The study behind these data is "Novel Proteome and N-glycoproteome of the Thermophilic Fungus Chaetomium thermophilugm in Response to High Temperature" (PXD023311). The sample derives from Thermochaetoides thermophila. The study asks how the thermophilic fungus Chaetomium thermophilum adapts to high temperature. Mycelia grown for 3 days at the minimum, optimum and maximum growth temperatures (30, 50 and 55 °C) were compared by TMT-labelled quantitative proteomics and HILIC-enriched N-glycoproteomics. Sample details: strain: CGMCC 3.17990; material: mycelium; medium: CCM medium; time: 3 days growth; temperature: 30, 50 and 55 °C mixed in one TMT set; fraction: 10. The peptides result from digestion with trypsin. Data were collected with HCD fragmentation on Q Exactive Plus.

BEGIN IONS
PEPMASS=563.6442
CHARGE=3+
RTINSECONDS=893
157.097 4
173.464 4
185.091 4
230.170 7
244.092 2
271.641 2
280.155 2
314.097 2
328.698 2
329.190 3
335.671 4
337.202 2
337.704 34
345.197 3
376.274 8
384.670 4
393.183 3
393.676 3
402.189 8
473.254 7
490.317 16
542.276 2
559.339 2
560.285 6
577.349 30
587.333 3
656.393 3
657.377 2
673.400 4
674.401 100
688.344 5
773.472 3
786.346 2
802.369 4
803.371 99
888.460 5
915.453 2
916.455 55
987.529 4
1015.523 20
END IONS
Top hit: [+229.1629]-DQSQDLVPSNK[+229.1629] - almost certain
Molecular formula: C66[13C]8H123N17[15N]2O25 | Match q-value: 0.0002 | Taxon: Chaetomium thermophilum | Precursor neutral mass: 1687.911 Da | Order not shown by the fragments: none
Fragment matches: y1 376.274 | y2 490.317 | y3 577.349 | y4 674.401 | y4^2+ 337.704 | y5 773.472 | b1 345.197 | b2 473.254 | b3 560.285 | b4 688.344 | b5 803.371 | b6 916.455 | b7 1015.523 | y3-18 559.339 | y4-18 656.393 | y4-17 657.377 | y4-18^2+ 328.698 | y4-17^2+ 329.190 | b3-18 542.276 | b5-17 786.346 | a6 888.460 | a7 987.529 | internal PS-28 157.097 | internal PS 185.091 | internal QD 244.092 | cleaved tag 230.170